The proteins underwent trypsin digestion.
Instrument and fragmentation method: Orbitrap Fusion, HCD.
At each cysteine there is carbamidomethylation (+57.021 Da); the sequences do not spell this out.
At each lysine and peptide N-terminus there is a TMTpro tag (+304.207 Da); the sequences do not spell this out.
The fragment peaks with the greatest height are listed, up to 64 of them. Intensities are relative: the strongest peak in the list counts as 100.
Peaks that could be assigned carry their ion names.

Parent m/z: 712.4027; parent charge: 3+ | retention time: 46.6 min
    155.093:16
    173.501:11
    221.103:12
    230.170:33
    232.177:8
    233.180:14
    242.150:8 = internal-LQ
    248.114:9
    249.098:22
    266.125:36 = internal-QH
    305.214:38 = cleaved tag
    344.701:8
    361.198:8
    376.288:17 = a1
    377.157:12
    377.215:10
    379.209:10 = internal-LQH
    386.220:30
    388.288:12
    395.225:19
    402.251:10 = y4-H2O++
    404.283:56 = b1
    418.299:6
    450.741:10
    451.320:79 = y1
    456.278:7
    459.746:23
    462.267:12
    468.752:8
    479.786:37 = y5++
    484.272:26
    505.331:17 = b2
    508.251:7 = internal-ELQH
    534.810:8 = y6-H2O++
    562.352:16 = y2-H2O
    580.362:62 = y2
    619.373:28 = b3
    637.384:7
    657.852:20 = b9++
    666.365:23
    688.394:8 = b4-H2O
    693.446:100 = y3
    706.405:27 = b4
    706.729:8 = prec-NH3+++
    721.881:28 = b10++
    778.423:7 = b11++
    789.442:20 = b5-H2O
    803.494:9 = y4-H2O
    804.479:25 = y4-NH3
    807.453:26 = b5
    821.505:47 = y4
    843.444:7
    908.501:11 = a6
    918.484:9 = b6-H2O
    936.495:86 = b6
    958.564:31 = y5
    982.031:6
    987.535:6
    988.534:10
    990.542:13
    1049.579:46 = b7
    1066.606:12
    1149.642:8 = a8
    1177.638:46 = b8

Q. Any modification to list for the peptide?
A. Nope.

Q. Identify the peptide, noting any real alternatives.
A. {"VTNSTELQHQLEK": 0.99}

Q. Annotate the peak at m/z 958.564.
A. The peak at m/z 958.564 comes from y5, that is, the last 5 residues (HQLEK), charge 1+.

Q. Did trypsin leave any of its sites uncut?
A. No missed cleavages.

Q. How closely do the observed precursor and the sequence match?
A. The calculated m/z equals 712.4033; accordingly, the error equals -0.8 ppm.